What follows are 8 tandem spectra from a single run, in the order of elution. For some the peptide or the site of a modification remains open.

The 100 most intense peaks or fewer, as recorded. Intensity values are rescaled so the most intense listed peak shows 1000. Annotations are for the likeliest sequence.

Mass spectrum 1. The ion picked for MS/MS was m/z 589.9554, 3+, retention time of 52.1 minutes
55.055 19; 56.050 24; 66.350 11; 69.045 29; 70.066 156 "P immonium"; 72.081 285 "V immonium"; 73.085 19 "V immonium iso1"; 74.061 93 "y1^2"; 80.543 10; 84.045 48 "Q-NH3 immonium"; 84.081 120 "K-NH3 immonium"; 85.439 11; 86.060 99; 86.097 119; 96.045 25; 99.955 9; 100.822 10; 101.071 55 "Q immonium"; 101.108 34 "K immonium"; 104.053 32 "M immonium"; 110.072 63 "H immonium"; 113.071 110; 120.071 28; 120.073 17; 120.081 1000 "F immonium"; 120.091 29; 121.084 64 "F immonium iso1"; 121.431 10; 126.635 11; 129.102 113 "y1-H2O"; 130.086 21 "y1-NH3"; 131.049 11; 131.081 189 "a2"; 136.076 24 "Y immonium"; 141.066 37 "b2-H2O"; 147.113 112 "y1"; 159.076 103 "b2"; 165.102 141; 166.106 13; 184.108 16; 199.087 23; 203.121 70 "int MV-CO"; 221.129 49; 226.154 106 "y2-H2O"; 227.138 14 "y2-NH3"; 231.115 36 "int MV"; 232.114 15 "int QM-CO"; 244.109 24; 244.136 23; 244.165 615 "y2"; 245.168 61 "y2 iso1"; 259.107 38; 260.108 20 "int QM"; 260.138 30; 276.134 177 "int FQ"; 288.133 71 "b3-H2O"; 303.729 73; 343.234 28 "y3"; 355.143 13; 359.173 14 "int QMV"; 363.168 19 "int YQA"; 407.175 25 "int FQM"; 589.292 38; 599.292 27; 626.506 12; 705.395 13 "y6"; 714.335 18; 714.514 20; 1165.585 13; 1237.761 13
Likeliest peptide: GTFQMVFDHYQAVPK
Probability correct: 90%
PTMs: none
Calculated monoisotopic mass: 1766.8450 Da
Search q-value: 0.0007

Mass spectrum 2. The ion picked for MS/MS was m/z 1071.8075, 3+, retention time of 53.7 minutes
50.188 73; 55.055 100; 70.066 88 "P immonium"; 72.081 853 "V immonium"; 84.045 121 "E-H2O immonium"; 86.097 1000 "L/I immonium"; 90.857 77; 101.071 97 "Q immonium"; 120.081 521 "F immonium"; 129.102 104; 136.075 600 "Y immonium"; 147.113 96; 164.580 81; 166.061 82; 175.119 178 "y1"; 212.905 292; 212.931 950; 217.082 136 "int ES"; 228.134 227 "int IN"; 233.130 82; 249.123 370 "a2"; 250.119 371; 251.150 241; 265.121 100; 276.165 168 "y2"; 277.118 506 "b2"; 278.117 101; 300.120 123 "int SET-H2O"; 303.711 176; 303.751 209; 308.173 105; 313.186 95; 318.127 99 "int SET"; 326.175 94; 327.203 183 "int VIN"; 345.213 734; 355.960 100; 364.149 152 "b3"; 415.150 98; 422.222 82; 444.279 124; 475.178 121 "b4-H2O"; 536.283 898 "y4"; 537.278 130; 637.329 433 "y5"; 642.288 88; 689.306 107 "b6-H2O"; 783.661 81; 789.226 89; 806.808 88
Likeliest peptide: FESETIDSDNYQGNAVINYTDAETPYTR
Probability correct: 60%
Also possible: other [40%]

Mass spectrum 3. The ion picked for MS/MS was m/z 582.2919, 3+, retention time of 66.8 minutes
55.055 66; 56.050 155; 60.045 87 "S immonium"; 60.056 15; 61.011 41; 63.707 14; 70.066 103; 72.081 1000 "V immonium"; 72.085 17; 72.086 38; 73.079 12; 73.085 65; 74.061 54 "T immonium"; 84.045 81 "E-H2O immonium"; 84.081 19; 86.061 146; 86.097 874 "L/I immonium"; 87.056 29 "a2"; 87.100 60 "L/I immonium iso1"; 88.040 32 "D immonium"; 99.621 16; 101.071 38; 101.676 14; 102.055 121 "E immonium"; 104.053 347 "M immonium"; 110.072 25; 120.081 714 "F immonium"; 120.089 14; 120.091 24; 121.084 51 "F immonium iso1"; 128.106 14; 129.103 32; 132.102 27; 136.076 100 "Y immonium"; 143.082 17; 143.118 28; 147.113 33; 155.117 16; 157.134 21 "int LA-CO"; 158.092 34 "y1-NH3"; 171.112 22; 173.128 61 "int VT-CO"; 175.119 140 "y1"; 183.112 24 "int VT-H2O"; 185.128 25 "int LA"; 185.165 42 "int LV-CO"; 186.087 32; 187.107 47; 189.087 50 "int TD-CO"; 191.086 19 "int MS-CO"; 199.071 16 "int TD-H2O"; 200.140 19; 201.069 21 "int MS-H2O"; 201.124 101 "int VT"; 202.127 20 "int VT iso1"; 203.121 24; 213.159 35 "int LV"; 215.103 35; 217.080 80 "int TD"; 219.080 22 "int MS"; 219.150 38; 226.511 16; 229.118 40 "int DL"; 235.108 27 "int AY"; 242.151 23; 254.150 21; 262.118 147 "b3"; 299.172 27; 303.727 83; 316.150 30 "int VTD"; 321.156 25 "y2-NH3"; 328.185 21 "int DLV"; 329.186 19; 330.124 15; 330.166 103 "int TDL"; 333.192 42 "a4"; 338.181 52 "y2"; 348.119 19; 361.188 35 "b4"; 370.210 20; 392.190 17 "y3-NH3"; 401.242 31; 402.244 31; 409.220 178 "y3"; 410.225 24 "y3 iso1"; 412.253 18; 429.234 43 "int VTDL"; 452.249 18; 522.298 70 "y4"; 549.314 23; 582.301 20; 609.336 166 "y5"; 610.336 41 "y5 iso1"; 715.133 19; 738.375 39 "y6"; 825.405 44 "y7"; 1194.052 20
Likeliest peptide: GGFVTDLVMSESLAYR
Probability correct: 99%
PTMs: none
Calculated monoisotopic mass: 1743.8502 Da
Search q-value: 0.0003

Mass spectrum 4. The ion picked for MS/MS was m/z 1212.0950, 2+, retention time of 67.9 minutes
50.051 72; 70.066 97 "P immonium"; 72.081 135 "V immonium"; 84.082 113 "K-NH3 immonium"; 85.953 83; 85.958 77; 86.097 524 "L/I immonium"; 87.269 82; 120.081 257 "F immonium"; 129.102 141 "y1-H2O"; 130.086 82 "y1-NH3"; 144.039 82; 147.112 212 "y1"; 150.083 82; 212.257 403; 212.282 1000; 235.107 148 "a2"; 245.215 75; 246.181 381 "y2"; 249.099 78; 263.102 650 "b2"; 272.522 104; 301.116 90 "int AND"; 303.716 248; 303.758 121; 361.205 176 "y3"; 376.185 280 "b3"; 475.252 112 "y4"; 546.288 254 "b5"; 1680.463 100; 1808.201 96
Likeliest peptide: DFILGPTHEETFTELFANDVK
Probability correct: 90%
PTMs: none
Calculated monoisotopic mass: 2422.1693 Da
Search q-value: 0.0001

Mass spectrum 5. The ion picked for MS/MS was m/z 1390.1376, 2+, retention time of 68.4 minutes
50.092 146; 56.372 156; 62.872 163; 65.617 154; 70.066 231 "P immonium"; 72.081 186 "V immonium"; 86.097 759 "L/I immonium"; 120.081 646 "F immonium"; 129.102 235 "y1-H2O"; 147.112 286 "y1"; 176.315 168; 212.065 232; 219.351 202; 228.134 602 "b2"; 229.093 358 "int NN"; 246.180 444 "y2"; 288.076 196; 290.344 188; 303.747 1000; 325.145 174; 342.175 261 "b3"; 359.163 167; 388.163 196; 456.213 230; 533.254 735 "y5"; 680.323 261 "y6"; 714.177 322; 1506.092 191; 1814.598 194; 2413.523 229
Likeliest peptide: LNNNGFFTDDYQQNLAPFFGDDVK
Probability correct: 90%
PTMs: none
Calculated monoisotopic mass: 2778.2562 Da
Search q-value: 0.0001

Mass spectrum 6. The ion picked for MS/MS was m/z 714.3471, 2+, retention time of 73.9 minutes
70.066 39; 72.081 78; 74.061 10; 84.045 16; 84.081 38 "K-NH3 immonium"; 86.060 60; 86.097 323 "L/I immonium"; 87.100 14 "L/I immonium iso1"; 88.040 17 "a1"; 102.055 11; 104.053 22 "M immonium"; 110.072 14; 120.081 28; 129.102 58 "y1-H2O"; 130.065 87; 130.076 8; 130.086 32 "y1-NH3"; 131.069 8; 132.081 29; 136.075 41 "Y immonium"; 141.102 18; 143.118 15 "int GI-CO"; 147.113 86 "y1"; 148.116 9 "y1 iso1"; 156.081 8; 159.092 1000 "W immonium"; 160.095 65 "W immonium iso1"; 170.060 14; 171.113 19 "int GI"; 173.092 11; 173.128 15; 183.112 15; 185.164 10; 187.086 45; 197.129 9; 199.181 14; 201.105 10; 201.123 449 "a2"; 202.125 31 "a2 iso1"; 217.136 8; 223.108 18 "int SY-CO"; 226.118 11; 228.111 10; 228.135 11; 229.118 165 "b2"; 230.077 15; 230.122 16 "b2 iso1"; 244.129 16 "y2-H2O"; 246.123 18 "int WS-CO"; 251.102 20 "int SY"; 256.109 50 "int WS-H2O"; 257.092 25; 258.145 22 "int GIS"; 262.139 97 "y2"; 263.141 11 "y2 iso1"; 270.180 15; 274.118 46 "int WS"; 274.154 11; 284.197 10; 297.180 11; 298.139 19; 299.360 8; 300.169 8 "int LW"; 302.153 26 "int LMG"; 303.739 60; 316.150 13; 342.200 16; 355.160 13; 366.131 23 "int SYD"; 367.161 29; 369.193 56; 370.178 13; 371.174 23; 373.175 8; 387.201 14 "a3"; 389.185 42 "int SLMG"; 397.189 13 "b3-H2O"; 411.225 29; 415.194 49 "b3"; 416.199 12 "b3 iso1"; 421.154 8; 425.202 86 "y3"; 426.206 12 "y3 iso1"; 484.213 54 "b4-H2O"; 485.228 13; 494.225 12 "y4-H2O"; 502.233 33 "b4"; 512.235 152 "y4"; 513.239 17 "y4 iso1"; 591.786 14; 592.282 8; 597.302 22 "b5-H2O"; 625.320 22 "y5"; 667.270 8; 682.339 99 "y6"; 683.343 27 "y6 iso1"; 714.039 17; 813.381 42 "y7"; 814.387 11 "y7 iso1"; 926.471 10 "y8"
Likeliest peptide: DLWSLMGISYDK
Probability correct: 99%
PTMs: none
Calculated monoisotopic mass: 1426.6803 Da
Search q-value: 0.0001

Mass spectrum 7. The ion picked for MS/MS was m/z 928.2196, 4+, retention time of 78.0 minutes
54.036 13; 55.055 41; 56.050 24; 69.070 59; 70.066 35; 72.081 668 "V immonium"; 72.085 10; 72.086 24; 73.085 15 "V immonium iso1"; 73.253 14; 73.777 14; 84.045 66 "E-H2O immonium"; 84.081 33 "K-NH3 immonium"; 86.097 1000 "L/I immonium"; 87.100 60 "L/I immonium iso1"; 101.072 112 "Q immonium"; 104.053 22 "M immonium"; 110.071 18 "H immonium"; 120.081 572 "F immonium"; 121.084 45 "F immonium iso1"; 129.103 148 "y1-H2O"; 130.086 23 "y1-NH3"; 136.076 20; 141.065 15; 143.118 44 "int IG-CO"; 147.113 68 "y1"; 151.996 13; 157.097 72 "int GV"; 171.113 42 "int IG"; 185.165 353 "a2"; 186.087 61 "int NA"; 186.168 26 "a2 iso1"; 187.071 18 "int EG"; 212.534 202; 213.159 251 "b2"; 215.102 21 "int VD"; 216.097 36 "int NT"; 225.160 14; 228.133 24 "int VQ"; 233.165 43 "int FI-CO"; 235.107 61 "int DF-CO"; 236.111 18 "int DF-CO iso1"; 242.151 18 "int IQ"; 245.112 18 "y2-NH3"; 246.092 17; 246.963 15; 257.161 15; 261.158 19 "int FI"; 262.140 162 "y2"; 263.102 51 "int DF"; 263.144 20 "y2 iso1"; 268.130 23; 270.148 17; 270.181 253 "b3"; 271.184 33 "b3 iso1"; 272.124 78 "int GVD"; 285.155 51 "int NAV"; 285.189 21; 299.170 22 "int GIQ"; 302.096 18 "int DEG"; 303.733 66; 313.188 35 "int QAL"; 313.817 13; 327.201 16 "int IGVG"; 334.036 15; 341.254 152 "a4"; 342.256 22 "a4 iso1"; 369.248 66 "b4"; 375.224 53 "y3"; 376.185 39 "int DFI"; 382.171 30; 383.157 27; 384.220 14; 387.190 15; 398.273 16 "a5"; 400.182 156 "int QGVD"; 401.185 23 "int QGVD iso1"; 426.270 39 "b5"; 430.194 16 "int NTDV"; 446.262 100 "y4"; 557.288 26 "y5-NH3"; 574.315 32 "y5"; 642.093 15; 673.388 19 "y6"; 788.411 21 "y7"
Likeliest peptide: VIGVGGGGSNAVNHMIDEGIQGVDFIVANTDVQALDK
Probability correct: 90%
PTMs: none
Calculated monoisotopic mass: 3708.8417 Da
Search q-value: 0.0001

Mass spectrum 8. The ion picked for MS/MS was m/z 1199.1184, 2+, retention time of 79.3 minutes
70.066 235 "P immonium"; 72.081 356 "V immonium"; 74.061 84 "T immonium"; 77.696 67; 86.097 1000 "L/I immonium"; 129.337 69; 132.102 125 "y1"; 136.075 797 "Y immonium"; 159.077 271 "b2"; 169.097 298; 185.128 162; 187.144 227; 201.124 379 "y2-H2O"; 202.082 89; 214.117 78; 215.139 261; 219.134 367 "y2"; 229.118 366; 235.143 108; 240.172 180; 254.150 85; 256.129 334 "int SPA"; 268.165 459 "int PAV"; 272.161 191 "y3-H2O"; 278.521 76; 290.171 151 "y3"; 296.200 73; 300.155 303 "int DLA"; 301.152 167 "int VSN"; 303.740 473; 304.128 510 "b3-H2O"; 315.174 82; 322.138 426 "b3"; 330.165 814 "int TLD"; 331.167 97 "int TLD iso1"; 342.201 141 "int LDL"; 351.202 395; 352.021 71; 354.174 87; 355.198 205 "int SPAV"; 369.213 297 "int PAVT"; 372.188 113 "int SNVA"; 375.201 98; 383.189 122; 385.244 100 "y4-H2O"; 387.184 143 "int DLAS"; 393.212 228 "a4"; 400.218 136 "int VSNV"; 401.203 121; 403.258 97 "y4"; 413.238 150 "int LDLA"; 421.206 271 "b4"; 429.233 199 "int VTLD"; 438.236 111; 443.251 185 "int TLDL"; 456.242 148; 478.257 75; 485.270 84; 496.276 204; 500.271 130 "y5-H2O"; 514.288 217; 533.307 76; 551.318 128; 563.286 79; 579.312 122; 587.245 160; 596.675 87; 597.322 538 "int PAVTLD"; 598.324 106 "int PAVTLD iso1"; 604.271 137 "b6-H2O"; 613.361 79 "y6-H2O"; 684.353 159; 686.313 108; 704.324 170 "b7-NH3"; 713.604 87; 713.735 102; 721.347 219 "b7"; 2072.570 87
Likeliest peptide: GTYVSNVALSSTMSPAVTLDLASL
Probability correct: 90%
PTMs: none
Calculated monoisotopic mass: 2396.2145 Da
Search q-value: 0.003

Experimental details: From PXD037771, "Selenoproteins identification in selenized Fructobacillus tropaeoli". The sample originates from Fructobacillus tropaeoli. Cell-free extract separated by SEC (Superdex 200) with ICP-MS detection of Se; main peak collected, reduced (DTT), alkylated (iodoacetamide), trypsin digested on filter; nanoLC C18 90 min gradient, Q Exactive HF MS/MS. Sample conditions: strain: CRL 2034; material: cell-free extract; medium: MRSf; time: 24 h growth; extract: size-exclusion chromatography selenium peak fraction, trypsin digest. Peptides were produced with trypsin as the protease. Mass spectrometer Q Exactive HF, fragmentation HCD.